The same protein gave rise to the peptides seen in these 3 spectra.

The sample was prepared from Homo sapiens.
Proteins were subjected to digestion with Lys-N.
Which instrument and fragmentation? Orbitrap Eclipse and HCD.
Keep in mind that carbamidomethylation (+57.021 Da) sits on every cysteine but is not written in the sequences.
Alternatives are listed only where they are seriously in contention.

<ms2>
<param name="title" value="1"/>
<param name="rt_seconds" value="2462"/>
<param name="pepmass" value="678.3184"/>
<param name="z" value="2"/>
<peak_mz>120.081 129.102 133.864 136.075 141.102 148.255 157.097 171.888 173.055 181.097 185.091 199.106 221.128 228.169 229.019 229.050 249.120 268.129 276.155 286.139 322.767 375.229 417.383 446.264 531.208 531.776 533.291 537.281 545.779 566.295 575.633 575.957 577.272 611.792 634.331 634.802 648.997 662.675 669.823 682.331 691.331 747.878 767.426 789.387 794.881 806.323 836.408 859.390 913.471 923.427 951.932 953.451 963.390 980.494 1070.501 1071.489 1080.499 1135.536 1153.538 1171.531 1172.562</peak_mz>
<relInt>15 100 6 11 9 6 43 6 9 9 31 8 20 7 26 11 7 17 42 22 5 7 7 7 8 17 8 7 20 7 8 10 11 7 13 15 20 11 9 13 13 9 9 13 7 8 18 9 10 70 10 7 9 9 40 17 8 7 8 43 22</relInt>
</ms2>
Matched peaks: imm(F) at 120.081, a2 at 157.097, int(PT-H2O) at 181.097, b2 at 185.091, int(PT) at 199.106, int(TF-CO) at 221.128, int(VK) at 228.169, int(TF) at 249.120, b3-H2O at 268.129, y2 at 276.155, b3 at 286.139, y3 at 375.229, y4 at 446.264, y5 at 533.291, y11-H2O 2+ at 577.272, y6 at 634.331, y12 2+ at 634.802, y8 at 836.408, y9 at 923.427, b10-H2O at 963.390, y10 at 1070.501, b11 at 1080.499, y11-H2O at 1153.538, y11 at 1171.531
Hits:
1. SPTFSDSTSAVKE: 99%

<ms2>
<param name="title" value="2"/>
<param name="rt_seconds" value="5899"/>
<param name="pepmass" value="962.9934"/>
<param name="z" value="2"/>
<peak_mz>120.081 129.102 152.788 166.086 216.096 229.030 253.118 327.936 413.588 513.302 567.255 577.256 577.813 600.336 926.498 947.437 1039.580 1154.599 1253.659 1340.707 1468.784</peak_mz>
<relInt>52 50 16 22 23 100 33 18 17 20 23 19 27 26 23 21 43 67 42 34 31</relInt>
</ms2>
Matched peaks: imm(F) at 120.081, y1 at 166.086, int(SQ) at 216.096, y2 at 253.118, b5 at 513.302, y5-H2O at 567.255, b11 2+ at 577.813, b6 at 600.336, b9 at 926.498, b10 at 1039.580, b11 at 1154.599, b12 at 1253.659, b13 at 1340.707, b14 at 1468.784
Hits:
1. KLGDVSPTQIDVSQFGSF: 90%

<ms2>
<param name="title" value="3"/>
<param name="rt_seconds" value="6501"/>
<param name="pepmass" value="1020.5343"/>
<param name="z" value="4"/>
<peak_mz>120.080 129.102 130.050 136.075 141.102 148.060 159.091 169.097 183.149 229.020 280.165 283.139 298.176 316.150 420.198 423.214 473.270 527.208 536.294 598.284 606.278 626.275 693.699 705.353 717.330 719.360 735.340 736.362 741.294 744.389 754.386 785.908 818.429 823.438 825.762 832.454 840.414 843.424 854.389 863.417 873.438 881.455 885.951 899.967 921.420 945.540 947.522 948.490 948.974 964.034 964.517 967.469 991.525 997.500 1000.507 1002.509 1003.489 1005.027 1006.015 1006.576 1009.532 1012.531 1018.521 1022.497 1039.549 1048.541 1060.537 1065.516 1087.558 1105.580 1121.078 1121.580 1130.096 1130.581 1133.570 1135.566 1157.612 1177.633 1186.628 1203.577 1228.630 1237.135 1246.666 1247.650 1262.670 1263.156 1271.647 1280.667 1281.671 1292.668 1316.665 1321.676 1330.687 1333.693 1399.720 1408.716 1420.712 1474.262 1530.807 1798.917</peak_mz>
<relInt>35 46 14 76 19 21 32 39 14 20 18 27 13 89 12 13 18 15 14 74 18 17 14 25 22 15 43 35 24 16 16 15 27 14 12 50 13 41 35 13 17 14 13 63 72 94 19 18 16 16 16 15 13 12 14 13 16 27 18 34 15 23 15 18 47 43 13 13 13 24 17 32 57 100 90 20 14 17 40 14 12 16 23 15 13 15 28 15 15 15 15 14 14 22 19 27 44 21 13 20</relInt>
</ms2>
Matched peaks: imm(F) at 120.080, y1-H2O at 130.050, imm(Y) at 136.075, int(PA-CO) at 141.102, y1 at 148.060, imm(W) at 159.091, int(PA) at 169.097, int(PIS-H2O) at 280.165, int(PAN) at 283.139, int(PIS) at 298.176, y3 at 316.150, int(HPAN) at 420.198, int(VWH) at 423.214, b8 2+ at 473.270, int(PN(+0.98)GQE) at 527.208, int(IVWH) at 536.294, y6 at 598.284, int(PN(+0.98)GQEV) at 626.275, y7-H2O at 717.330, b6 at 719.360, y7 at 735.340, b13 2+ at 736.362, b14 2+ at 785.908, b7 at 832.454, b15 2+ at 843.424, b16 2+ at 899.967, y8 at 921.420, b8 at 945.540, b17 2+ at 948.490, b18 2+ at 1005.027, b19-H2O 2+ at 1039.549, b19 2+ at 1048.541, b20-H2O 2+ at 1121.078, b20-NH3 2+ at 1121.580, b20 2+ at 1130.096, y10 at 1133.570, b10 at 1157.612, b21-H2O 2+ at 1177.633, b21 2+ at 1186.628, y11-H2O at 1228.630, b22 2+ at 1237.135, y11 at 1246.666, b23-H2O 2+ at 1271.647, b23 2+ at 1280.667, y12-NH3 at 1316.665, b24-NH3 2+ at 1321.676, y12 at 1333.693, b26-NH3 2+ at 1408.716, y13 at 1420.712, b16 at 1798.917
Hits:
1. KDKAEFILPN(+0.98)GQEVDLPISYLTSVSSLIVWHPANPAE: 95%

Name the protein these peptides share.
Microtubule-associated protein 1B (MAP1B, P46821).